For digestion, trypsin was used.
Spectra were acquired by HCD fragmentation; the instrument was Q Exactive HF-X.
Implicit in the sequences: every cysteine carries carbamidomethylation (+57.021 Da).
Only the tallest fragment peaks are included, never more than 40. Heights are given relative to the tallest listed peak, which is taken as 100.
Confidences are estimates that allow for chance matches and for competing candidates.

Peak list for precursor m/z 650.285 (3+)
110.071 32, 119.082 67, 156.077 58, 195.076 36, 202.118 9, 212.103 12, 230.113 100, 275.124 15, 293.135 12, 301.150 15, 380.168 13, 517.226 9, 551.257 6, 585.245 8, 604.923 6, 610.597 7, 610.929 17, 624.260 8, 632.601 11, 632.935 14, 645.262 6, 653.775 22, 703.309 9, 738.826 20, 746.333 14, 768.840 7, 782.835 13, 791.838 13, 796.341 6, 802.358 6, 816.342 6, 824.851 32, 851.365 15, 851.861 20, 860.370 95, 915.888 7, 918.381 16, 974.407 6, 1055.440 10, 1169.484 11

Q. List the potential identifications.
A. TQAGDAVHNHGDTQHSHH
How sure: secure, 99%

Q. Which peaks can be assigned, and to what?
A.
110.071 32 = imm(H), 119.082 67 = unassigned, 156.077 58 = y1, 195.076 36 = unassigned, 202.118 9 = a2, 212.103 12 = b2-18, 230.113 100 = b2, 275.124 15 = y2-18, 293.135 12 = y2, 301.150 15 = b3, 380.168 13 = y3, 517.226 9 = y4, 551.257 6 = unassigned, 585.245 8 = y10^2, 604.923 6 = unassigned, 610.597 7 = unassigned, 610.929 17 = unassigned, 624.260 8 = unassigned, 632.601 11 = unassigned, 632.935 14 = unassigned, 645.262 6 = y11-17^2, 653.775 22 = y11^2, 703.309 9 = y12^2, 738.826 20 = y13^2, 746.333 14 = y6, 768.840 7 = unassigned, 782.835 13 = unassigned, 791.838 13 = unassigned, 796.341 6 = y14^2, 802.358 6 = unassigned, 816.342 6 = y15-17^2, 824.851 32 = y15^2, 851.365 15 = y16-18^2, 851.861 20 = y16-17^2, 860.370 95 = y16^2, 915.888 7 = y17-17^2, 918.381 16 = y8, 974.407 6 = unassigned, 1055.440 10 = y9, 1169.484 11 = y10

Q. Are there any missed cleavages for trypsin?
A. No missed cleavages.